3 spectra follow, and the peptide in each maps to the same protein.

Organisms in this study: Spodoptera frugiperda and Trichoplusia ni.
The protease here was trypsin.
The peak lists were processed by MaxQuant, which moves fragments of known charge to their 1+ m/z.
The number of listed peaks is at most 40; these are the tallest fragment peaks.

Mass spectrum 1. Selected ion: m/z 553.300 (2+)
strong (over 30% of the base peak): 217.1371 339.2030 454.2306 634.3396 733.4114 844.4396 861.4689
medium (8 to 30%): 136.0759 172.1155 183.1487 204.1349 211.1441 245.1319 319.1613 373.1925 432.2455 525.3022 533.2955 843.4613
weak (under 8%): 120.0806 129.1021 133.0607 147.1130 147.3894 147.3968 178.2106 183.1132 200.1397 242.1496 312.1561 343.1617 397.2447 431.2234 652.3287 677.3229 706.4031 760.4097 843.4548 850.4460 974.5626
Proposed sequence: MLQVTTLDGK
Conf.: 0.99
Other candidates: none
Fragment matches: {"y1-H2O": 129.1021, "y1": 147.1130, "y2": 204.1349, "a2": 217.1371, "LQ internal": 242.1496, "b2": 245.1319, "y3": 319.1613, "b3": 373.1925, "y4": 432.2455, "y5": 533.2955, "y6": 634.3396, "y7": 733.4114, "y8-H2O": 843.4548, "y8-NH3": 844.4396, "y8": 861.4689, "y9": 974.5626}

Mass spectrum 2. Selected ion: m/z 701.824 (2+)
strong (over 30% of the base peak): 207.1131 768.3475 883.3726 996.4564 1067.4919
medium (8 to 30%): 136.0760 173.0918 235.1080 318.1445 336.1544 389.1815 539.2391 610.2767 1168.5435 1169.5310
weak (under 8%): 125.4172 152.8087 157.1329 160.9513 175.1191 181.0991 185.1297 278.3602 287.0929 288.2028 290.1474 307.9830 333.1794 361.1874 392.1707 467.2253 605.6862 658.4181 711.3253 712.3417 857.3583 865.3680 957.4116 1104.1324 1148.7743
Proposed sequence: AYTALDGTAFC[Carbamidomethyl]GR
Conf.: 0.99
Other candidates: none
Fragment matches: {"immonium Y": 136.0760, "AL-CO internal": 157.1329, "TA internal": 173.0918, "y1": 175.1191, "AL internal": 185.1297, "a2": 207.1131, "b2": 235.1080, "b3-H2O": 318.1445, "b3": 336.1544, "b4-H2O": 389.1815, "y3": 392.1707, "y4": 539.2391, "y5": 610.2767, "y6": 711.3253, "y7": 768.3475, "y8-H2O": 865.3680, "y8": 883.3726, "y9": 996.4564, "y10": 1067.4919, "y11": 1168.5435}

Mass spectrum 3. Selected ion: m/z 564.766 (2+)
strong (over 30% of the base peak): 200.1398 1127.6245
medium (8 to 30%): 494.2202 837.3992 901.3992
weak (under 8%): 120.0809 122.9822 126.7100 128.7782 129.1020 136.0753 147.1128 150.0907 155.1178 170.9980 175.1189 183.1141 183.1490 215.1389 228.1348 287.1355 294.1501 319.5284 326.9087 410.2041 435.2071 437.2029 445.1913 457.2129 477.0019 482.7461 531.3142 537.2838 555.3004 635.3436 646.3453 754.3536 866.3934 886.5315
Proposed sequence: NISDLEYM[Oxidation]K
Conf.: 0.98
Other candidates: none
Fragment matches: {"y1-H2O": 129.1020, "immonium Y": 136.0753, "y1": 147.1128, "a2": 200.1398, "b2": 228.1348, "y2": 294.1501, "SDLE internal": 445.1913, "y3": 457.2129, "y5-CH4SO": 635.3436, "y7-CH4SO": 837.3992, "y7": 901.3992}

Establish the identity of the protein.
Probable RNA-binding protein 19 (LOC113499013, A0A7E5W3E5, Trichoplusia ni).

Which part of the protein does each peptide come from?
NISDLEYMK (214-222), AYTALDGTAFCGR (422-434), MLQVTTLDGK (756-765).

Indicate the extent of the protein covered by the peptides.
32 of 922 residues (3%).